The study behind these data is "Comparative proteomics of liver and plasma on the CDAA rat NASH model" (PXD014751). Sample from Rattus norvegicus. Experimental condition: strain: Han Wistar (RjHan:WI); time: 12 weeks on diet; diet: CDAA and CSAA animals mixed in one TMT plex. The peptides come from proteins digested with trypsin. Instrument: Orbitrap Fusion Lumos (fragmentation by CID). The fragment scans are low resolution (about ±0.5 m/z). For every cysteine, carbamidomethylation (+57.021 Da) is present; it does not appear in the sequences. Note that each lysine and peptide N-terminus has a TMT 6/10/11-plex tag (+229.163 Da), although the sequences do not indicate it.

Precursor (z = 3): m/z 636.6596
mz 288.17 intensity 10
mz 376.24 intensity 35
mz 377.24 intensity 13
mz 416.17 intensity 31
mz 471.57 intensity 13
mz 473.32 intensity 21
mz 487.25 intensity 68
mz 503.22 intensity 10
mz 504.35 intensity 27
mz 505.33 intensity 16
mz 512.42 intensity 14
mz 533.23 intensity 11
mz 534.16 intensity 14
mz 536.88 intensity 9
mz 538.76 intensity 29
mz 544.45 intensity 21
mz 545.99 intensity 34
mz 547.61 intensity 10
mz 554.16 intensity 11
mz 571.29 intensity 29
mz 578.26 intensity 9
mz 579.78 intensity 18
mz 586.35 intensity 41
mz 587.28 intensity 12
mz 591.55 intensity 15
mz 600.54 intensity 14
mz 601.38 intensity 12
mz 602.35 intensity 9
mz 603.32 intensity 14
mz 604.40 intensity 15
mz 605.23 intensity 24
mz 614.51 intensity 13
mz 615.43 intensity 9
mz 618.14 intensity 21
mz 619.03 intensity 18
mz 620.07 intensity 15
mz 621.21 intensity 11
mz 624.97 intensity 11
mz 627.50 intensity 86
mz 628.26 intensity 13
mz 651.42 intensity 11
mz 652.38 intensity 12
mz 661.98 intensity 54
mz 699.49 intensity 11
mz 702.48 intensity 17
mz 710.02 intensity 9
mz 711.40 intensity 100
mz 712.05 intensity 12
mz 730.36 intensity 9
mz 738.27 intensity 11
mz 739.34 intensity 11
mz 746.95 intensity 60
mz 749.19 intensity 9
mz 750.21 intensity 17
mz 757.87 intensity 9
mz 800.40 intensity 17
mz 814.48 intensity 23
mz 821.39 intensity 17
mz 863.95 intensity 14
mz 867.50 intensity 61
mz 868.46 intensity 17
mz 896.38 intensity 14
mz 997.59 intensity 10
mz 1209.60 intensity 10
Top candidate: ADNAGYDSADLVAQLR (99%)
Modifications: only the fixed ones; Elemental formula: C78[13C]4H131N22[15N]O29; Theoretical neutral mass: 1906.9588 Da; Share of listed intensity explained: 46%; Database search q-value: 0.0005; From protein: T-complex protein 1 subunit beta (Cct2, Q5XIM9); Location: 451-466; Cleavage: one end was not made by the enzyme; Order not shown by the fragments: A1-Y6, D7-S8, A13-Q14
Assignments:
  288.17 y2
  416.17 b2 or y3
  487.25 y4
  503.22 b8-18^2
  512.42 b8^2
  538.76 b9-18^2
  544.45 y10^2
  586.35 y5
  587.28 y5 13C
  605.23 b10^2
  661.98 b11^2
  699.49 y6
  702.48 b12-18^2
  711.40 b12^2
  746.95 y14^2 or b13^2
  814.48 y7
  821.39 b6
  867.50 b15^2
  1209.60 b10